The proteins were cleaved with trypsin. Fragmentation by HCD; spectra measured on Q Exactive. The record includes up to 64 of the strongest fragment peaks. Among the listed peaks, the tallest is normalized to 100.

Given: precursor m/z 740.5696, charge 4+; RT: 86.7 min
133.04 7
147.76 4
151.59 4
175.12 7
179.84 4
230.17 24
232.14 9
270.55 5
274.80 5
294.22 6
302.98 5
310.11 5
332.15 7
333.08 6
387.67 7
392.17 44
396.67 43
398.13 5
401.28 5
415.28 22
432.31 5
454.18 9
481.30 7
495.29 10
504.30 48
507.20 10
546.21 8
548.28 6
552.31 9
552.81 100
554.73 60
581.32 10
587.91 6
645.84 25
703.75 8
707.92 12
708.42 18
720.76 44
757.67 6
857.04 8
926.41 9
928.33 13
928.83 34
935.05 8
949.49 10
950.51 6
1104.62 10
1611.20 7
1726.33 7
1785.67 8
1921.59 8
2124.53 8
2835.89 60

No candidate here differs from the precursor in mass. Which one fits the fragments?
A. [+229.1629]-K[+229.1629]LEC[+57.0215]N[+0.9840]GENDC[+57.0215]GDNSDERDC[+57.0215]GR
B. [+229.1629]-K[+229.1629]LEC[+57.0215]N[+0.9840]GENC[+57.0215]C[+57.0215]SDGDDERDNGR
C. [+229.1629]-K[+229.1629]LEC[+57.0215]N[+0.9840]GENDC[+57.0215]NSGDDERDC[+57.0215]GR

Option A, [+229.1629]-K[+229.1629]LEC[+57.0215]N[+0.9840]GENDC[+57.0215]GDNSDERDC[+57.0215]GR. Compare the matched b and y ions: 18 for A, 10 for B and 16 for C.

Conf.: 0.99
Interpreted peaks:
| m/z | ion |
|---|---|
| 552.81 | b5++ |
| 554.73 | y9++ |
| 720.76 | y12++ |
| 392.17 | y3+ |
| 396.67 | y6++ |
| 645.84 | b7++ |
| 230.17 | tag ion |
| 415.28 | b3++ |
| 928.33 | y16++ |
| 507.20 | y4+ |
| 495.29 | b4++ |
| 1104.62 | b5+ |
| 581.32 | b6++ |
| 232.14 | y2+ |
| 926.41 | b12++ |
| 454.18 | y7++ |
| 546.21 | y9-NH3++ |
| 175.12 | y1+ |
| 387.67 | y6-H2O++ |
| 133.04 | C(cam) immonium |
| 332.15 | y5++ |
| 333.08 | internal C[+57.0215]N[+0.9840]G |
| 294.22 | b1++ |